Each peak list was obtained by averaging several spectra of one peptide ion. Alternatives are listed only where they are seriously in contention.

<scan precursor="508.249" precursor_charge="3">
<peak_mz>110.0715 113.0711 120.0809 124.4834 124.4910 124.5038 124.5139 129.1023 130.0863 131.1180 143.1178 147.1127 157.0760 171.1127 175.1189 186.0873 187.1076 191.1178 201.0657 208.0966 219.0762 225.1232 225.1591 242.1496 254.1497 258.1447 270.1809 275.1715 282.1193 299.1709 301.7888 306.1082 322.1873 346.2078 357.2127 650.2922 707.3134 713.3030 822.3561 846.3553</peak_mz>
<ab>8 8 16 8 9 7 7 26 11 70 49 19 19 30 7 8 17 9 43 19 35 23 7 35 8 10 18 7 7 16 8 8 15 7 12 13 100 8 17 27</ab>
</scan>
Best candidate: LQGIVSW[Dioxidation]GSGC[Carbamidomethyl]AQK, probability 0.99
Formula: C64H103N19O22S
Share of listed intensity explained: 39%
Bond coverage: 7 of 13
Fragment ions:
m/z 129.1023: y1-H2O
m/z 130.0863: y1-NH3
m/z 147.1127: y1
m/z 225.1232: b2-NH3
m/z 242.1496: b2
m/z 258.1447: y2-NH3
m/z 270.1809: internal GIV
m/z 275.1715: y2
m/z 299.1709: b3
m/z 346.2078: y3
m/z 357.2127: internal GIVS
m/z 650.2922: y6
m/z 707.3134: y7

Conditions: The specimen is from Escherichia coli. Fragmentation was carried out by HCD.